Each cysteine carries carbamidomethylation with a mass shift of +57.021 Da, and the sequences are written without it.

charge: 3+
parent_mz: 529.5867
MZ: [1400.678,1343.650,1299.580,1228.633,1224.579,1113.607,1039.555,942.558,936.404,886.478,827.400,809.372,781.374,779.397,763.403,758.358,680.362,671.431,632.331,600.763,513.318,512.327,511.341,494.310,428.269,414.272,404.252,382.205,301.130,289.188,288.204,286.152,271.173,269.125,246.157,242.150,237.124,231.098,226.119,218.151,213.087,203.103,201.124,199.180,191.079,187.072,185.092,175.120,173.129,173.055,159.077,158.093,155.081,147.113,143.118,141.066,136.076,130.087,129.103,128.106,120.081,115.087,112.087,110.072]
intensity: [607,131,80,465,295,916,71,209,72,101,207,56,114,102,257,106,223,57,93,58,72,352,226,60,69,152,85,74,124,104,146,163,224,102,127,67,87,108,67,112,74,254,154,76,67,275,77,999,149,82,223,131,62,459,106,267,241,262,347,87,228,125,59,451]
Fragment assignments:
y1	175.12
y10	1113.61
y13	1400.68
y11	1228.63
b2	187.07
a2	159.08
y1-NH3	158.09
y12	1343.65
y14 2+	758.36
y7	886.48
y9-NH3	1039.56
y3	428.27
R-NH3 immonium	112.09
Proposed peptide: ADGDDGGLTVEERPR
ID confidence: 0.99
Alternatives: -
Calculated mass: 1585.7332 Da
Precursor mass error: +3.2 ppm
Cleavages seen: 8 of 14
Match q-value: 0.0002
Source protein: DUF308 domain-containing protein (SRIMR7_30390, A0ABY3Z8T5)
Residues: 97-111
Species: Streptomyces rimosus

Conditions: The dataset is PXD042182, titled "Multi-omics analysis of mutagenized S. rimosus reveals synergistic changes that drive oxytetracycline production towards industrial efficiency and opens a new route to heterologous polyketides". The sample material stems from Streptomyces rimosus subsp. rimosus. Recorded for this sample: material: cells. Protease for the digest: trypsin. MS instrument: Q Exactive HF. These are deconvoluted peaks, so an ion of higher charge, the precursor included, can appear at its 1+ m/z.